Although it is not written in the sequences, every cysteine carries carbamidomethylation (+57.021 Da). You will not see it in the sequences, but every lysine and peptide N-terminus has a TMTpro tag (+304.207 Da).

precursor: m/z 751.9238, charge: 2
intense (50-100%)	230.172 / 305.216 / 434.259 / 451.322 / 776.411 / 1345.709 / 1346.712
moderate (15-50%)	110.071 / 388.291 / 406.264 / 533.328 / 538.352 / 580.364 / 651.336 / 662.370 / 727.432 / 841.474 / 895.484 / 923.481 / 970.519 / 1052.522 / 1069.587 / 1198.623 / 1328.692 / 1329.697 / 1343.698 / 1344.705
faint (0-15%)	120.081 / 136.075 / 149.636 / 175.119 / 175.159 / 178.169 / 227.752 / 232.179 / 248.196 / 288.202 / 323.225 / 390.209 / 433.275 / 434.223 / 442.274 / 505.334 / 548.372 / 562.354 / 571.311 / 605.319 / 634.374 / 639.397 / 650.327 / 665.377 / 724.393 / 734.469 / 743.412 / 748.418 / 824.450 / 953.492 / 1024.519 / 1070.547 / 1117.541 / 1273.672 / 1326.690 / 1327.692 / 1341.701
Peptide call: EVENFEK
Match confidence: confident
Modifications: only the fixed ones | Molecular formula: C55[13C]14H109N11[15N]4O21 | Explained intensity: 48% | Backbone bonds with an ion: 6 of 6 | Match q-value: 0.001 | Residues the ladder does not order: none
Peak annotations: 451.322 y1, 580.364 y2, 727.432 y3, 841.474 y4, 970.519 y5, 1069.587 y6, 434.259 b1, 533.328 b2, 662.370 b3, 776.411 b4, 923.481 b5, 1052.522 b6, 562.354 y2-H2O, 824.450 y4-NH3, 953.492 y5-NH3, 406.264 a1, 505.334 a2, 634.374 a3, 748.418 a4, 895.484 a5, 743.412 p-NH3 2+, 120.081 imm F, 305.216 whole tag

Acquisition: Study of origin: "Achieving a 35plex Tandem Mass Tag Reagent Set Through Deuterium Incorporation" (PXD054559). The sample is from Homo sapiens. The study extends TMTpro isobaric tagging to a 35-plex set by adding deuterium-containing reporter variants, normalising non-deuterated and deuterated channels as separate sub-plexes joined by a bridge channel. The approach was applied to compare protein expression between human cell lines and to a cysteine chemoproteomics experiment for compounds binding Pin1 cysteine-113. Sample details: material: cells. The digestion used trypsin. Method used for fragmentation: HCD.